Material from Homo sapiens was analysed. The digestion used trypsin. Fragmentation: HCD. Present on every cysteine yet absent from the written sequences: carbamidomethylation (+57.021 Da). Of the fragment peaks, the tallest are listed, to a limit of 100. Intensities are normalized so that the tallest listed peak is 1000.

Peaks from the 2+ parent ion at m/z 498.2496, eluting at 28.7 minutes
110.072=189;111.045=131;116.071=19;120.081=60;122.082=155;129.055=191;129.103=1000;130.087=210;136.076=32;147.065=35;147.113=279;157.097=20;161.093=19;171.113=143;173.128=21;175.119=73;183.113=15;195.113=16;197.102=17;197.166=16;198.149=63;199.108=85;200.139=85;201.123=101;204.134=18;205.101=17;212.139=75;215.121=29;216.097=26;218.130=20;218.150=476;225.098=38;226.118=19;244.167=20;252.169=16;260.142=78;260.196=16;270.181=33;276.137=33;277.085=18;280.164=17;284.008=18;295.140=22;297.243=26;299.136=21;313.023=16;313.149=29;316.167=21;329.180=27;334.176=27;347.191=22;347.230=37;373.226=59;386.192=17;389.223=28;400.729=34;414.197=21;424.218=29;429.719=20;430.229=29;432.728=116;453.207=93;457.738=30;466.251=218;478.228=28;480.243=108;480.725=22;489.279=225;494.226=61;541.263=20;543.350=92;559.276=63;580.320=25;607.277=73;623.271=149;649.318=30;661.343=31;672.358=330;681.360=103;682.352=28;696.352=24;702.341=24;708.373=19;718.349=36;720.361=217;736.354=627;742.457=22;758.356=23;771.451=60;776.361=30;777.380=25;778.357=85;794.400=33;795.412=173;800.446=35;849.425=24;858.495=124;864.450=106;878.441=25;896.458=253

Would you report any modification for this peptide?
Yes. To be listed: oxidation on M5.

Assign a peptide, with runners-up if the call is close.
MKLEM(ox)EAK (prob. 99%)

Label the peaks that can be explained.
{"y1-18": 129.10, "y1-17": 130.09, "y1": 147.11, "y2-18": 200.14, "y2-17": 201.12, "y2": 218.15, "b2": 260.14, "y3-18": 329.18, "y3": 347.19, "b3": 373.23, "y7-64^2": 400.73, "y7-17^2": 424.22, "y4-64": 430.23, "y7^2": 432.73, "precursor-64^2": 466.25, "y4": 494.23, "y5-64": 559.28, "y5": 623.27, "y6-64": 672.36, "y6-18": 718.35, "y6": 736.35, "y7-64": 800.45, "y7": 864.45}

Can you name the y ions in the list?
y1, y2, y3, y4, y5, y6 and y7.

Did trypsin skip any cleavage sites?
1 skipped, after K2.

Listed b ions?
b2 and b3.